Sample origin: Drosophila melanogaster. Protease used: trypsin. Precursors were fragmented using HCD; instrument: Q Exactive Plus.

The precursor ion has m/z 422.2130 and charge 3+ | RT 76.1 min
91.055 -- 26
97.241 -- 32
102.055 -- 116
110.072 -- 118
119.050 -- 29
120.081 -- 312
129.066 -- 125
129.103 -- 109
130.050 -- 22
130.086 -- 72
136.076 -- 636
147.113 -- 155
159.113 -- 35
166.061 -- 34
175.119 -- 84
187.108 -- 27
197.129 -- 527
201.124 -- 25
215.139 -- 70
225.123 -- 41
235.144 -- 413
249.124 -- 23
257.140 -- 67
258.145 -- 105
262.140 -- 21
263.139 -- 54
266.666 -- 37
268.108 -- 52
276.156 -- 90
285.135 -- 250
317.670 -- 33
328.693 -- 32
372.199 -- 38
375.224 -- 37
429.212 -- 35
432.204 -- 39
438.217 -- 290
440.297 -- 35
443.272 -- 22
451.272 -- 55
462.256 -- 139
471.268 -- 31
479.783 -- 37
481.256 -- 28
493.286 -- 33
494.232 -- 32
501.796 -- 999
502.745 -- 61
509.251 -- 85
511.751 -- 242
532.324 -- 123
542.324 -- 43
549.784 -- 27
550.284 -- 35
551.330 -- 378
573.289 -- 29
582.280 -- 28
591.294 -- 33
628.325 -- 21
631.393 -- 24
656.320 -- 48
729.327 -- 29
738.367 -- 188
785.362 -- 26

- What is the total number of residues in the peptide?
  Its length is 10 residues.

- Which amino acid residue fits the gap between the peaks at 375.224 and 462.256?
  The gap amounts to 87.032; the matching residue is serine (S) at residue mass 87.032.

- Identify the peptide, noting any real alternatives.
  {"EIFHFESVEK": "almost certain"}

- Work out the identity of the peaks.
  120.081  imm F
438.217  y7^2
511.751  y8^2
738.367  y6
147.113  y1
462.256  y4
110.072  imm H
102.055  a1
129.103  y1-H2O
258.145  y2-H2O
276.156  y2
509.251  b4-H2O
130.086  y1-NH3
215.139  a2
502.745  y8-H2O^2
656.320  b5-H2O
225.123  b2-H2O
432.204  FHF internal
375.224  y3
429.212  y7-H2O^2
591.294  y5
573.289  y5-H2O
785.362  b6-H2O

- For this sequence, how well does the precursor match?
  By calculation the m/z is 422.2118, which means an error of +2.9 ppm.

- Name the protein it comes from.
  Misexpression suppressor of ras 6, isoform B (MESR6, M9PI97), residues 300 to 309.

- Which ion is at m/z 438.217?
  m/z 438.217: y7^2, the last 7 residues (HFESVEK), charge 2+.